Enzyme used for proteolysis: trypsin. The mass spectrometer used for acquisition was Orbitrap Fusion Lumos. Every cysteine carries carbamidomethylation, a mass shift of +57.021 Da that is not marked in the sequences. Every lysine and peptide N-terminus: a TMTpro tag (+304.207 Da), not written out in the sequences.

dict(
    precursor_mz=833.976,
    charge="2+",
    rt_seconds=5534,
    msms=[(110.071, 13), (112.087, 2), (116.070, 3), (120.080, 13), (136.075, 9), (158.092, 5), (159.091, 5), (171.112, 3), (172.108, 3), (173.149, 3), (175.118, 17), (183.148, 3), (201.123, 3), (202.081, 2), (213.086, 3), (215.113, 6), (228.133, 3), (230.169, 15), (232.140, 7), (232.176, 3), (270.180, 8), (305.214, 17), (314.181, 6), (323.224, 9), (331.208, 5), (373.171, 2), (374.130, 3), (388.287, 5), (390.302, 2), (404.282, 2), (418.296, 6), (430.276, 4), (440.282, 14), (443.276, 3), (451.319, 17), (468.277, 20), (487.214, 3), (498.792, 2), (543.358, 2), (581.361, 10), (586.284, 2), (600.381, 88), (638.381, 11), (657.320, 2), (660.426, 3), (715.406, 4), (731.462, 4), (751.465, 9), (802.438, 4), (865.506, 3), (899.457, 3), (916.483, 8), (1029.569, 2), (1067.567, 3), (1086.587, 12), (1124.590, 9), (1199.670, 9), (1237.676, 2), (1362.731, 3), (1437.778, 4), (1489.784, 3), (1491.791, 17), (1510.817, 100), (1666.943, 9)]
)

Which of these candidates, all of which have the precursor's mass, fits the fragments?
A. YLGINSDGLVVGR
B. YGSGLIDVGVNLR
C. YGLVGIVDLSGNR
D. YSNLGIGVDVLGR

Candidate A.

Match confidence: secure, 99%
Identified fragments: 600.38 -> y6, 468.28 -> b1, 305.21 -> cleaved tag, 175.12 -> y1, 440.28 -> a1, 1086.59 -> y11, 638.38 -> b3, 581.36 -> b2, 136.08 -> Imm-Y, 1124.59 -> b8, 1199.67 -> y12, 751.47 -> b4, 1666.94 -> parent, 270.18 -> GLV internal, 916.48 -> y9, 232.14 -> y2, 314.18 -> y3-NH3, 215.11 -> y2-NH3, 331.21 -> y3, 158.09 -> y1-NH3, 715.41 -> y7, 430.28 -> y4, 802.44 -> y8, 228.13 -> IN internal, 899.46 -> y9-NH3, 1067.57 -> b7, 865.51 -> b5, 374.13 -> NSDG internal, 171.11 -> LG internal, 112.09 -> Imm-R-NH3, 1237.68 -> b9, 1029.57 -> y10, 543.36 -> y5, 373.17 -> SDGL internal, 202.08 -> NS internal